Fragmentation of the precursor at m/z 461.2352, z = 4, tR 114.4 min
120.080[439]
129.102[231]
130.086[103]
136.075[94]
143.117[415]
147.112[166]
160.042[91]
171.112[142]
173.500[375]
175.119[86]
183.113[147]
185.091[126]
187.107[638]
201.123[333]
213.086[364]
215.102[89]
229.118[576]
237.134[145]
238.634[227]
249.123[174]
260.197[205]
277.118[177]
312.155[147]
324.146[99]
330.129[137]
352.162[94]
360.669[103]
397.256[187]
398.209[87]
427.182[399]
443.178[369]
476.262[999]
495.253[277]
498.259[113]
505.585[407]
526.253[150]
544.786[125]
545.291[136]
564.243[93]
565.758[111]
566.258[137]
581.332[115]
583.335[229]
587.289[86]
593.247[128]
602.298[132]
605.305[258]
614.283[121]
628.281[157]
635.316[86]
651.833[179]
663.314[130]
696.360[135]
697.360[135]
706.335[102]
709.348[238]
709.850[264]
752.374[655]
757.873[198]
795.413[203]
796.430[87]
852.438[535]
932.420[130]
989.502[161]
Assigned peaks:
m/z 129.10: y1-H2O+
m/z 130.09: y1-NH3+
m/z 147.11: y1+
m/z 201.12: a2+
m/z 229.12: b2+
m/z 260.20: y2+
m/z 312.16: internal DVP
m/z 330.13: internal DVD
m/z 352.16: internal DVH
m/z 397.26: y3+
m/z 398.21: y6++
m/z 427.18: internal DVPD
m/z 495.25: y8++
m/z 505.59: y13+++
m/z 526.25: internal PDVDV
m/z 544.79: y9++
m/z 545.29: y9++ iso1
m/z 583.34: y4+
m/z 602.30: y10++
m/z 651.83: y11++
m/z 663.31: internal PDVDVH
m/z 709.35: y12++
m/z 709.85: y12++ iso1
m/z 757.87: y13++
m/z 795.41: y6+
m/z 852.44: y7+
m/z 989.50: y8+
Candidates, best first: {"IDVPDVDVHGPDWHLK": "99%"}
Mods: none
Chemical formula: C84H124N22O25
Precursor mass error: +0.5 ppm
Share of listed intensity explained: 43%
Bond coverage: 13 of 15
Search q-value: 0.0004
Source protein: AHNAK nucleoprotein (Ahnak, E9Q616)
Taxon: Mus musculus
Observed mass: 1840.912 Da
Termini: one end was not made by the enzyme
Order not shown by the fragments: I1-D2, P11-D12

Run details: Source species: Mus musculus. The protease used was trypsin. Setup: Orbitrap Fusion Lumos, HCD.